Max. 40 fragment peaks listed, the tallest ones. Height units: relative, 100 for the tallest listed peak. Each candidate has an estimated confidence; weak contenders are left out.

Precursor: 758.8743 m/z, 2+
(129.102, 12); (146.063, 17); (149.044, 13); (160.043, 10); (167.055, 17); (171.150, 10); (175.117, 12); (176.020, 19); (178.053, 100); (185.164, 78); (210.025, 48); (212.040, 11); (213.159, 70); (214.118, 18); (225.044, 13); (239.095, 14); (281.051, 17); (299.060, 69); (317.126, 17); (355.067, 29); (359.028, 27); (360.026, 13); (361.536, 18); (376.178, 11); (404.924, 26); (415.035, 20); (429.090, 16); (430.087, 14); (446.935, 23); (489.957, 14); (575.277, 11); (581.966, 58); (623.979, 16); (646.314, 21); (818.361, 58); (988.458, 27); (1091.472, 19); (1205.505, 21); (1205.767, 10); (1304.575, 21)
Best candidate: IVVNCGIGDAAQNDK
Estimated probability: 0.99
Formula: C62H105N19O23S
Error: -0.7 ppm
Bonds covered: 8 of 14
Protein's organism: Arabidopsis thaliana
Observed mass: 1515.734 Da
Assigned peaks: y1-H2O (129.102) | a2 (185.164) | b2 (213.159) | VNC internal (317.126) | y3 (376.178) | y5 (575.277) | y6 (646.314) | y8 (818.361) | y10 (988.458) | y11 (1091.472) | y12 (1205.505) | y13 (1304.575)

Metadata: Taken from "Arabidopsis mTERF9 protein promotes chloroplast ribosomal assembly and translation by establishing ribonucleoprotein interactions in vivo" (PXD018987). Sample: Arabidopsis thaliana. Digest: trypsin. Run on Q Exactive.